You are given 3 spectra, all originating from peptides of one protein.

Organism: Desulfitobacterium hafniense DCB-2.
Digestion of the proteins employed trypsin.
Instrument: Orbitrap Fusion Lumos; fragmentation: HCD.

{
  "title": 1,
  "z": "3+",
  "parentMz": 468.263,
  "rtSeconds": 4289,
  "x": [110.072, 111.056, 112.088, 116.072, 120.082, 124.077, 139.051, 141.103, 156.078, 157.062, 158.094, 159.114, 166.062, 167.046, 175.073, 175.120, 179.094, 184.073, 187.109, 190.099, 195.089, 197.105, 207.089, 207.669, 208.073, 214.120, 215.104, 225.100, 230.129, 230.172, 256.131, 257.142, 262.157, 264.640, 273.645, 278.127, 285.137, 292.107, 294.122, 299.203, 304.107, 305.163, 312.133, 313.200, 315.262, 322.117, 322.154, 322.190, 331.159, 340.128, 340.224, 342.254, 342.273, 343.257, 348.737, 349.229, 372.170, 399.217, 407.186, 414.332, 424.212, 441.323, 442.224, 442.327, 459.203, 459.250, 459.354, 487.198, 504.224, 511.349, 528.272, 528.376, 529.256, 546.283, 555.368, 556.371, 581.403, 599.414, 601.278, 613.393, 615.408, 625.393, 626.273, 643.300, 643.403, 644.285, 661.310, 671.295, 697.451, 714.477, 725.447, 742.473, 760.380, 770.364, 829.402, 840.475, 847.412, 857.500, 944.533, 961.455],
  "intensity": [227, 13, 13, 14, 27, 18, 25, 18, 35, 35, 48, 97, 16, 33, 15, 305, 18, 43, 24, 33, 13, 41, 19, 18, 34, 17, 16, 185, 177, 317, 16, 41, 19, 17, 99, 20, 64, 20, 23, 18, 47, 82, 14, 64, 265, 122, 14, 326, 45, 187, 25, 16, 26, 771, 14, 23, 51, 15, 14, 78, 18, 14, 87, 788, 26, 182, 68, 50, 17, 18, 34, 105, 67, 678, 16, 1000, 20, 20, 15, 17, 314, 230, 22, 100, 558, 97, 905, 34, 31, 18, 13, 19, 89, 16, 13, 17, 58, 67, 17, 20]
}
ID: [TMT6plex]-IVNSVDSHFR, confident, 99%
Fragment matches:
b3 556.37
y5 661.31
b2 442.33
b1 343.26
y4 546.28
b4 643.40
y2 322.19
whole tag 230.17
a4 615.41
y1 175.12
a1 315.26
b4-H2O 625.39
imm(H) 110.07
internal DSH 340.13
internal SH 225.10
y3 459.25
y3++ 230.13
internal DSH-H2O 322.12
a3 528.38
y5-H2O 643.30
y4++ 273.65
y5-NH3 644.29
internal SV-CO 159.11
y6 760.38
y3-NH3 442.22
y2-NH3 305.16
a2 414.33
y4-NH3 529.26
b6 857.50
internal HF 285.14
y7 847.41
internal SHF 372.17
internal DSHF 487.20
y1-NH3 158.09
y5++ 331.16
internal HF-CO 257.14
internal SH-CO 197.11
y4-H2O 528.27
imm(F) 120.08
internal SV 187.11
y8 961.46
internal SH-H2O 207.09
b5 742.47
y7++ 424.21
a5 714.48
y4-H2O++ 264.64
internal VN 214.12
b6-NH3 840.48
b7 944.53
internal VD 215.10
y5-H2O++ 322.15
y7-H2O 829.40
imm(R-NH3) 112.09
b5-NH3 725.45

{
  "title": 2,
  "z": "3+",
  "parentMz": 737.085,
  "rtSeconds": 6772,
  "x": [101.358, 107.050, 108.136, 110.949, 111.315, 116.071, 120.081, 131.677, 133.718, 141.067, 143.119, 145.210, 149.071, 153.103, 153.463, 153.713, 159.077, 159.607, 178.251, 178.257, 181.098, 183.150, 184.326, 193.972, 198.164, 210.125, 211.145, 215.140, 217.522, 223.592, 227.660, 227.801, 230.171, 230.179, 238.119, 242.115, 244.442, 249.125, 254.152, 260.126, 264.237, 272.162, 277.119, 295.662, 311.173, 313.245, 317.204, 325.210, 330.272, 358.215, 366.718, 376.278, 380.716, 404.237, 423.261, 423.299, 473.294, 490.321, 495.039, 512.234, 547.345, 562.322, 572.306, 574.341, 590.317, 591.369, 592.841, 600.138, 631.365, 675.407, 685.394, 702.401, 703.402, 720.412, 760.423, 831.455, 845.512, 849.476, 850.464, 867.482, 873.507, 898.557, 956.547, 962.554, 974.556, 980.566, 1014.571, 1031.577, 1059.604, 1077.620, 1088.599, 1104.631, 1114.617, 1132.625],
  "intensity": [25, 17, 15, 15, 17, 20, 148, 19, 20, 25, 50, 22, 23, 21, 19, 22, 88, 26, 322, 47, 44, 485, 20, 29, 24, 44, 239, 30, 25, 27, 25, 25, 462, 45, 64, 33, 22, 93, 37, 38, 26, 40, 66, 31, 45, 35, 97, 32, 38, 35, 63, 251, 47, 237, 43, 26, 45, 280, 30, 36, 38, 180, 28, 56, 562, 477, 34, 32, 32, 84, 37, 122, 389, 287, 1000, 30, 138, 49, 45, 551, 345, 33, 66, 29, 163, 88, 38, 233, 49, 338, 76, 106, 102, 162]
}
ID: [TMT6plex]-SSWIGLTGTPIFETNK[TMT6plex], confident, 99%
Fragment matches:
b5 760.42
b3 590.32
y5 867.48
internal PI-CO 183.15
y3 591.37
whole tag 230.17
b4 703.40
b6 873.51
y7 1077.62
y4 720.41
y2 490.32
y1 376.28
internal PI 211.15
b2 404.24
b8 1031.58
a3 562.32
b7 974.56
b9 1132.63
imm(F) 120.08
a6 845.51
y4-H2O 702.40
a9 1104.63
b9-H2O 1114.62
b1 317.20
internal FE-CO 249.13
internal TG 159.08
y6 980.57
a4 675.41
internal FE 277.12
b7-H2O 956.55
y3-NH3 574.34
y5-H2O 849.48
y7-H2O 1059.60
y2-NH3 473.29
internal GLT 272.16
internal TGT 260.13
internal GLT-H2O 254.15
b4-H2O 685.39
internal PIF 358.22
internal TGT-H2O 242.12
internal LT 215.14
y6-H2O 962.55
b3-H2O 572.31
internal TG-H2O 141.07

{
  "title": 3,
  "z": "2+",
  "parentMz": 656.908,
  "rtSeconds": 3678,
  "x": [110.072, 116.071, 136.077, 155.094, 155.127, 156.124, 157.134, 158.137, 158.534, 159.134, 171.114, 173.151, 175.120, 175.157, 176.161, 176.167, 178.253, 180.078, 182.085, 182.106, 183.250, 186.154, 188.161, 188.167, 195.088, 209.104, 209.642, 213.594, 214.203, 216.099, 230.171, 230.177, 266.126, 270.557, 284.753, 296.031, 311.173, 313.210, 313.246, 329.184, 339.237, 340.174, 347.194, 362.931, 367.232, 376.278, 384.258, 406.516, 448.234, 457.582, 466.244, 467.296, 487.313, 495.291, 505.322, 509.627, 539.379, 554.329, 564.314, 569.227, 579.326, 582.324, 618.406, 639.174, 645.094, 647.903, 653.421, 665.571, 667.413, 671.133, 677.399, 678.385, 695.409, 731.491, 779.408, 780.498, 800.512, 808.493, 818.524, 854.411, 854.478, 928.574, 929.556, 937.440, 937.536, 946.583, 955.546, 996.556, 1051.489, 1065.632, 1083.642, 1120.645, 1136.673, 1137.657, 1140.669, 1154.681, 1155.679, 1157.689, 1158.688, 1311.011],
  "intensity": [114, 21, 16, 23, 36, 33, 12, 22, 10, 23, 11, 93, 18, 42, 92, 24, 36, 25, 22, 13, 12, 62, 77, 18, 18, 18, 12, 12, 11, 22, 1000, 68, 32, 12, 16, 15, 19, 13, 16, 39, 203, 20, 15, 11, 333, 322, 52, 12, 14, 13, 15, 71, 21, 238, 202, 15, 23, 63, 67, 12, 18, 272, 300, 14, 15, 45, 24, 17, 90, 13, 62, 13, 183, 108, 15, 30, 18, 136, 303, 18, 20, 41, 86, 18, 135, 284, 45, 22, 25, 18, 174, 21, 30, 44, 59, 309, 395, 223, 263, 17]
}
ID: [TMT6plex]-HQSILEK[TMT6plex], confident, 99%
Fragment matches:
whole tag 230.17
b1 367.23
y1 376.28
y5 818.52
y3 618.41
y6 946.58
b3 582.32
b2 495.29
a1 339.24
y2 505.32
b4 695.41
b5 808.49
b6 937.54
imm(H) 110.07
y4 731.49
a4 667.41
y6-NH3 929.56
a2 467.30
b3-H2O 564.31
a3 554.33
b4-H2O 677.40
parent-H2O++ 647.90
y6-H2O 928.57
internal QSI 329.18
a5 780.50
internal QS 216.10
y2-H2O 487.31
internal QSI-H2O 311.17
y5-H2O 800.51
b4-NH3 678.39

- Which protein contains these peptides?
  Type I restriction enzyme endonuclease subunit (Dhaf_3955, B8FSI0).

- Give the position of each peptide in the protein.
  SSWIGLTGTPIFETNK (434-449), HQSILEK (553-559), IVNSVDSHFR (931-940).

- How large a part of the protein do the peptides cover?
  33 of 1042 residues (3%).